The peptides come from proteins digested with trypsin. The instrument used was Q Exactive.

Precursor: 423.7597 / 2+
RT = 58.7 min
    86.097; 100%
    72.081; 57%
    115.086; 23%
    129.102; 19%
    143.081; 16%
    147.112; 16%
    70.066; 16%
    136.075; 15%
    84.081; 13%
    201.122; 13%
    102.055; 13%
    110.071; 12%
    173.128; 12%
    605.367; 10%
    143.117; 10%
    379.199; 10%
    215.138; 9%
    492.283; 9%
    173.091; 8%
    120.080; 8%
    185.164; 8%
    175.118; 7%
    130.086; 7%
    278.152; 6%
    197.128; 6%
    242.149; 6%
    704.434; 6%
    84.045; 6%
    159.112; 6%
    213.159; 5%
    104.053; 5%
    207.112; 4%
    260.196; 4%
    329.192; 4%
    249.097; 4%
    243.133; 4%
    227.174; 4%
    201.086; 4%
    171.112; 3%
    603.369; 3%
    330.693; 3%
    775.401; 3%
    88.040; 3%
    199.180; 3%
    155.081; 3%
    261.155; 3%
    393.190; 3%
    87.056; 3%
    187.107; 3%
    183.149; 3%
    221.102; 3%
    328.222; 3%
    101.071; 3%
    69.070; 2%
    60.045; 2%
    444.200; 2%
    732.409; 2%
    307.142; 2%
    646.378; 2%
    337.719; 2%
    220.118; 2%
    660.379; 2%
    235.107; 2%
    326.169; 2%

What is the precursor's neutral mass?
Take the m/z, subtract 1.00728, multiply what remains by 2, and you get 845.505 Da.

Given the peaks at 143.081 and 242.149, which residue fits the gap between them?
A residue mass of 99.068, that of valine (V), matches the observed gap of 99.068.

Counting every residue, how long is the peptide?
Peptide length = 8 residues.

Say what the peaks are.
- y1 +K, 147.11
- y2 +M, 278.15
- y3 +T, 379.20
- y4 +L, 492.28
- y5 +L, 605.37
- y6 +V, 704.43
- b2 +AA, 143.08
- b3 +V, 242.15
- y1-H2O, 129.10
- y1-NH3, 130.09
- a2, 115.09
- internal-AV-CO, 143.12
- internal-AV, 171.11
- internal-VL-CO, 185.16
- internal-LT-H2O, 197.13
- internal-LL-CO, 199.18
- internal-VL, 213.16
- internal-LT, 215.14
- internal-LL, 227.17
- internal-LLT, 328.22
- immonium V, 72.08
- immonium K-NH3, 84.08
- immonium L/I, 86.10
- immonium M, 104.05

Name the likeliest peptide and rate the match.
1. AAVLLTMK (0.99)

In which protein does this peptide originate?
Programmed cell death protein 4 (pdcd4a, A0A671X7B3), residues 300 to 307.

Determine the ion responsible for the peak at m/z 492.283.
m/z 492.283 is identified as y4, representing the last 4 residues (LTMK), charge 1+.

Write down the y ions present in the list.
y1, y2, y3, y4, y5 and y6.

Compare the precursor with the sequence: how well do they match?
Calculated m/z: 423.7595; error: +0.5 ppm.